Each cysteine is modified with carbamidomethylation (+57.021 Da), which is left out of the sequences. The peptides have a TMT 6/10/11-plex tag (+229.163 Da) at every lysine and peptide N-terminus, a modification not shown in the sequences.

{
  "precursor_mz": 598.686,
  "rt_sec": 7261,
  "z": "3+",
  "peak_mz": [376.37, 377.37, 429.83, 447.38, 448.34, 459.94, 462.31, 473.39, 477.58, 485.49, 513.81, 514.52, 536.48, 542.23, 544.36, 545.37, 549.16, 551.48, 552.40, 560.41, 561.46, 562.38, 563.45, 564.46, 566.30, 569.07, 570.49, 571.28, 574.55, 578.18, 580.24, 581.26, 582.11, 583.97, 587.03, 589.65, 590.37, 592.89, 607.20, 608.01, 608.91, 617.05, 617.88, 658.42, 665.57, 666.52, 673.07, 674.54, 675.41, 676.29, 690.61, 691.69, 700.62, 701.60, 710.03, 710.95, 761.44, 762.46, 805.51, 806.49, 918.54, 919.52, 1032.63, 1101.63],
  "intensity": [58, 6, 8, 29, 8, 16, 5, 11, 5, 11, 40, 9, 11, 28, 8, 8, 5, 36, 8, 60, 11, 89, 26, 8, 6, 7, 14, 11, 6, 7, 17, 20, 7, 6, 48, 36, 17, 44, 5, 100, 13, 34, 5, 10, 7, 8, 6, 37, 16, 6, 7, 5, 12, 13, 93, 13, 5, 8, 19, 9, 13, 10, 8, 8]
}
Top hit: N[Deamidated]SILFLNSLDAK (confidence 95%)
Mods: deamidation on N1
Backbone bonds with an ion: 9 of 11
Protein's organism: Homo sapiens
Observed mass: 1793.036 Da
What each peak is: {"y1": 376.37, "y1 13C": 377.37, "y6-H2O++": 429.83, "y2": 447.38, "y2 13C": 448.34, "b6++": 459.94, "y3-H2O": 544.36, "b3": 545.37, "b8-H2O++": 551.48, "b8++": 560.41, "y3": 562.38, "y3 13C": 563.45, "y8++": 569.07, "parent-H2O+++": 592.89, "b9-H2O++": 608.01, "b9++": 617.05, "b4": 658.42, "b10-H2O++": 665.57, "y10-H2O++": 673.07, "b10++": 674.54, "b11++": 710.03, "y5": 762.46, "b5": 805.51, "b5 13C": 806.49, "b6": 918.54, "b7": 1032.63, "b8-H2O": 1101.63}

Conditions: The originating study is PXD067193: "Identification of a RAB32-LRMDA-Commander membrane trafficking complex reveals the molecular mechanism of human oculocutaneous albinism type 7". organism=Homo sapiens. The sample: material: GFP-trap pulldown from cultured cells; treatment: GFP-trap pull-down; method: TMT 10plex, high-pH fractionated, SPS-MS3, Proteome Discoverer result file. Proteins were subjected to digestion with trypsin. Fragmentation: CID. Fragment m/z values are accurate only to about 0.5.